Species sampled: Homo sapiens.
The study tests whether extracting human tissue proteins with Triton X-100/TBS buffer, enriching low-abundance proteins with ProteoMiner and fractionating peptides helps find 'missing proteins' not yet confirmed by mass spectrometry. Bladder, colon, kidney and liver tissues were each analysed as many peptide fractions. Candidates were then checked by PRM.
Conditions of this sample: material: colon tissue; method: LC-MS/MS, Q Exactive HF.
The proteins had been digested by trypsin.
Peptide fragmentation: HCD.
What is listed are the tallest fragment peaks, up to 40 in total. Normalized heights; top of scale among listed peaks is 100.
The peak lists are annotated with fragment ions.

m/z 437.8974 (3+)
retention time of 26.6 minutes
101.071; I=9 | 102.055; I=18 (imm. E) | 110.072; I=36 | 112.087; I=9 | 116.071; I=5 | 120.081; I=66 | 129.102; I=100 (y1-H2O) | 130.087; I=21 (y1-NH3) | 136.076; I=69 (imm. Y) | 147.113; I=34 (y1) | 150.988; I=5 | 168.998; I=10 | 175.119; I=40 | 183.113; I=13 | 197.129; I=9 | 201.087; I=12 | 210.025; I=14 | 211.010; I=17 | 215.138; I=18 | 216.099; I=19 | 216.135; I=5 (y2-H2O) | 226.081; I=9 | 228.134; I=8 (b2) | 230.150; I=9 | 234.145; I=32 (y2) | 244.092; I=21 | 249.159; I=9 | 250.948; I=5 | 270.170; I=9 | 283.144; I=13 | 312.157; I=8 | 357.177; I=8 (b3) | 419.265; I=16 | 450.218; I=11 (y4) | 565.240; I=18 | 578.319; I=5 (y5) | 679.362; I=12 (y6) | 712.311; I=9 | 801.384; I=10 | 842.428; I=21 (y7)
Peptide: LNEIYTKTDSK (99%)
Mods: none
Monoisotopic mass: 1310.6718 Da
Precursor mass error: -1.1 ppm
Share of listed intensity explained: 45%
Source protein: A-kinase anchor protein 13 (AKAP13, Q12802)
Position in protein: 2201-2211
Stretches of unproven order: L1-N2, T8-D9